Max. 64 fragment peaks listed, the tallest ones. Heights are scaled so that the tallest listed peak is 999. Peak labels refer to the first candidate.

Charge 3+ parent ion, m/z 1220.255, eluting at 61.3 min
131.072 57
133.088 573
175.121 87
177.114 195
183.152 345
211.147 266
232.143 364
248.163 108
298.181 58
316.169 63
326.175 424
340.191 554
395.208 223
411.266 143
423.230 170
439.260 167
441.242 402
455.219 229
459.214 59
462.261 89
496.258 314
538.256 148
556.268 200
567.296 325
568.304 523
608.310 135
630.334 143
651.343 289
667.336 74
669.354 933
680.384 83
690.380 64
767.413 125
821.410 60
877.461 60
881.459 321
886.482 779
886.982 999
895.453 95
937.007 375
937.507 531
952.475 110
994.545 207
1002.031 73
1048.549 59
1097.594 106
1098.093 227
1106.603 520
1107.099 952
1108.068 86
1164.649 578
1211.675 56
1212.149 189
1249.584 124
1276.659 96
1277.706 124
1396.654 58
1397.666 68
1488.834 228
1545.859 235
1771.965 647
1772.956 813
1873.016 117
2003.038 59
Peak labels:
y2 248.163
y4 462.261
y6 690.380
y7 821.410
y11 1249.584
y12 1396.654
b6 630.334
y12 isotope 1397.666
Interpretation: DKAPFAPVTFADGTTDQVWNTFGDQQMDLDVTK
Confidence: about even
Alternative assignments: none
Looks chimeric with: IDPIETPEGPNIGLINSLATYGR (2+, m/z 1220.66): y1 175.121, y2 232.143, b3 326.175, y3 395.208, b4 439.260, y4 496.258, y5 567.296, b5 568.304, b6 669.354, y6 680.384, y7 767.413, y8 881.459, b8 895.453, b9 952.475, y9 994.545, y11 1164.649, b12 1276.659, y14 1488.834, y15 1545.859

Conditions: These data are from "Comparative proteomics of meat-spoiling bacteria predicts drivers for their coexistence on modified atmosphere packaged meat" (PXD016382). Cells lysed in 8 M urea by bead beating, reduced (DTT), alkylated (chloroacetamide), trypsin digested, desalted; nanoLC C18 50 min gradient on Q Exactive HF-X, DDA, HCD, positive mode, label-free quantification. Experimental condition: material: bacterial cells; medium: meat simulation medium; time: exponential growth phase. Proteolytic enzyme: trypsin. Precursors were fragmented using HCD; instrument: Q Exactive HF-X.